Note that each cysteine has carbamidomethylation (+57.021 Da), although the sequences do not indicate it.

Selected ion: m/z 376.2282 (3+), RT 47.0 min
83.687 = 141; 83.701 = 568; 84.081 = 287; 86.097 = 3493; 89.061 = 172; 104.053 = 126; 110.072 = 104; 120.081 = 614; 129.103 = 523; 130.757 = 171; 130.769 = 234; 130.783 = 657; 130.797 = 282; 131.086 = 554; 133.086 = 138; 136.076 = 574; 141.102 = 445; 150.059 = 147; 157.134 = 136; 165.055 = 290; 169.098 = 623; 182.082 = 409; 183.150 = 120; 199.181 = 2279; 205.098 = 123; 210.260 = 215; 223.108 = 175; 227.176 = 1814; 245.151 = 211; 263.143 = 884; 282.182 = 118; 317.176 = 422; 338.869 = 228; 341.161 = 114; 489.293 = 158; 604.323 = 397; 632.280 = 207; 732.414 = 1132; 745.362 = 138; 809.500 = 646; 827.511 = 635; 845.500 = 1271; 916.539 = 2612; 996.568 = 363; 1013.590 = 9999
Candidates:
- LPALKDRKW (very high)
Modifications: none | Error: -2.7 ppm | Share of listed intensity explained: 61% | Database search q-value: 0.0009 | Precursor neutral mass: 1125.663 Da | Residues the ladder does not order: R7-K8
Peak labels: 205.098 -> y1, 489.293 -> y3, 245.151 -> y3^2, 604.323 -> y4, 732.414 -> y5, 845.500 -> y6, 916.539 -> y7, 1013.590 -> y8, 282.182 -> b3, 996.568 -> y8-NH3, 183.150 -> a2, 141.102 -> int(PA-CO), 169.098 -> int(PA), 84.081 -> imm. K-NH3, 86.097 -> imm. L/I

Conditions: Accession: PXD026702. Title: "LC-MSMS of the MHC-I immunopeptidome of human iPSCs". Taxon: Homo sapiens. The workflow contained no protease digestion step. The instrument in this experiment was Q Exactive HF.